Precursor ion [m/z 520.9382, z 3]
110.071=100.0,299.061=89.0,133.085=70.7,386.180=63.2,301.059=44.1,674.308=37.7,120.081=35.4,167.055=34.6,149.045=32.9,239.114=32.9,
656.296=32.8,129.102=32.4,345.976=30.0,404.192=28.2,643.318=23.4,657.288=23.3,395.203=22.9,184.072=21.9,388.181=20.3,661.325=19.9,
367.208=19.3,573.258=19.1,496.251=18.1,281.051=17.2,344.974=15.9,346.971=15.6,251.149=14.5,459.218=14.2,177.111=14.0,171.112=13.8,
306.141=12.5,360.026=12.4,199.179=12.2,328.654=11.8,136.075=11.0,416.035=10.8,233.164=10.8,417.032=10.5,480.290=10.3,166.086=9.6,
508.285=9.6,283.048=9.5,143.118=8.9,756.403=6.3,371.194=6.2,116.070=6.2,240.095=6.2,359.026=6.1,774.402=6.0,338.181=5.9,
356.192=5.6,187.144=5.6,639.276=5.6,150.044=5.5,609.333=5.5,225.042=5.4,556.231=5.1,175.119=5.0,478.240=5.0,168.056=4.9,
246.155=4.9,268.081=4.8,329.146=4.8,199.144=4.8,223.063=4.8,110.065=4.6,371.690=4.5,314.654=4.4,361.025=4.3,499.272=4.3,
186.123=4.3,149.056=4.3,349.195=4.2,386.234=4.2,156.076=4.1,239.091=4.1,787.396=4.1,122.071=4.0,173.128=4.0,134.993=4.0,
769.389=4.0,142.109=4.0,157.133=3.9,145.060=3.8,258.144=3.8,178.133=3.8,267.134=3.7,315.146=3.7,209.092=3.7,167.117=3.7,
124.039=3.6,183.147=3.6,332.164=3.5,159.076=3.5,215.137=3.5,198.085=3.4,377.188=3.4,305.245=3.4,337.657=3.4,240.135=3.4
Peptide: SGKDANTLLGSIHTF (high, 99%)
Elemental formula: C68H109N19O23
Calculated monoisotopic mass: 1559.7944 Da
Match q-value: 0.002
Precursor neutral mass: 1559.793 Da
Peptide ends: one end was not made by the enzyme
Residues whose order the peaks leave open: S1-G2, K3-D4, G10-I12
Fragment matches: Imm-H (110.071), Imm-F (120.081), b2 (145.060), y1 (166.086), int LGS-H2O (240.135), int LGS (258.144), y2 (267.134), b7-H2O²⁺ (328.654), b7-NH3²⁺ (329.146), b7²⁺ (337.657), int SIH (338.181), y3-H2O (386.180), b4 (388.181), int GSIH (395.203), y3 (404.192), b5 (459.218), b6-NH3 (556.231), b6 (573.258), y6-H2O (643.318), b7-H2O (656.296), b7-NH3 (657.288), y6 (661.325), b7 (674.308), y7-H2O (756.403), b8-H2O (769.389), b8 (787.396)

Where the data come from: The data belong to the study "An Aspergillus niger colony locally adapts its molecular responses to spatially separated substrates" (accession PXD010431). Sample source (organism): Aspergillus niger. Experimental condition: extract: tryptic peptides. The proteins had been digested by trypsin. Spectra were acquired on Q Exactive.